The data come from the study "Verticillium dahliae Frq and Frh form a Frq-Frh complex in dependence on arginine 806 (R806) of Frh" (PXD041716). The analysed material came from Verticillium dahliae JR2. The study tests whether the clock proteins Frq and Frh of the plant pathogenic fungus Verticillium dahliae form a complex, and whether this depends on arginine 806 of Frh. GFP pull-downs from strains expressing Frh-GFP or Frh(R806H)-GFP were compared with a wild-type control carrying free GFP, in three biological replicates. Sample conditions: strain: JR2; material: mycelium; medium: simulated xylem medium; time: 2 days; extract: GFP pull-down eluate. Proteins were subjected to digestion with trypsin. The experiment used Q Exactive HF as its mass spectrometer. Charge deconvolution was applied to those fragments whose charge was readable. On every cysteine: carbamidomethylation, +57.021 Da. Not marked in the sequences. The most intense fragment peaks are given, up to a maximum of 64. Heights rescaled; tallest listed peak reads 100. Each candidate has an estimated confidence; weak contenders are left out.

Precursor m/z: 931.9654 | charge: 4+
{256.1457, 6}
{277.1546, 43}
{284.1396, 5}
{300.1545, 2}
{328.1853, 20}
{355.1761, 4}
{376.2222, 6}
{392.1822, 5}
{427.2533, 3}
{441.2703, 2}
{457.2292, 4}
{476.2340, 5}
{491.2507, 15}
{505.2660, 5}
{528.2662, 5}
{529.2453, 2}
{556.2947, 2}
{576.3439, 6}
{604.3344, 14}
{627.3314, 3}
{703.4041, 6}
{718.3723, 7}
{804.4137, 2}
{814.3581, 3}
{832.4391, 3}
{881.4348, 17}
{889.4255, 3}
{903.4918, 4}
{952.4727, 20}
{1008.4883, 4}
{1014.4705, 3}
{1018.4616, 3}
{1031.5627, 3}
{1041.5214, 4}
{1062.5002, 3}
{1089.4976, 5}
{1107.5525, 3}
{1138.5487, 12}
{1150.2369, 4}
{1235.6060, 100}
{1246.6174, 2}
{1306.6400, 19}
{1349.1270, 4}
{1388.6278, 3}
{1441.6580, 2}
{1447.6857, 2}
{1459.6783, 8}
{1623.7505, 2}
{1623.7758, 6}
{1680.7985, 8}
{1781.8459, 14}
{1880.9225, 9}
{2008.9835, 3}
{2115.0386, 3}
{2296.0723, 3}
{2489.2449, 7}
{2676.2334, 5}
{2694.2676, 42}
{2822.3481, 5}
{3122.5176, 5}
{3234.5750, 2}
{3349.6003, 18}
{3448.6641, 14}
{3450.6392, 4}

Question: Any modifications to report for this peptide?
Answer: None to report.

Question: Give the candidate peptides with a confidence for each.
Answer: YLVDLVEAKPTAEGDDKVTGPGYAPWAYNKEEAK, secure, 99%

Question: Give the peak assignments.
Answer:
- 256.1457: internal PW-CO
- 277.1546: b2
- 284.1396: internal PW
- 300.1545: internal VEA
- 328.1853: internal LVD
- 355.1761: internal APW
- 376.2222: b3
- 427.2533: internal VDLV
- 441.2703: internal LVDL
- 457.2292: internal DLVE
- 476.2340: y4
- 491.2507: b4
- 604.3344: b5
- 703.4041: b6
- 718.3723: y6
- 832.4391: b7
- 881.4348: y7
- 903.4918: b8
- 952.4727: y8
- 1031.5627: b9
- 1138.5487: y9
- 1150.2369: y32^3
- 1235.6060: y10
- 1306.6400: y11
- 1623.7758: y14
- 1680.7985: y15
- 1781.8459: y16
- 1880.9225: y17
- 2008.9835: y18
- 2296.0723: y21
- 2676.2334: y25-H2O
- 2694.2676: y25
- 2822.3481: y26
- 3234.5750: y30
- 3349.6003: y31
- 3448.6641: y32

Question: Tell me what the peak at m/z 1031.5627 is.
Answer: The ion at m/z 1031.5627 is b9, corresponding to the first 9 residues (YLVDLVEAK), charge 1+.

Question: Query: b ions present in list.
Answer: b2, b3, b4, b5, b6, b7, b8 and b9.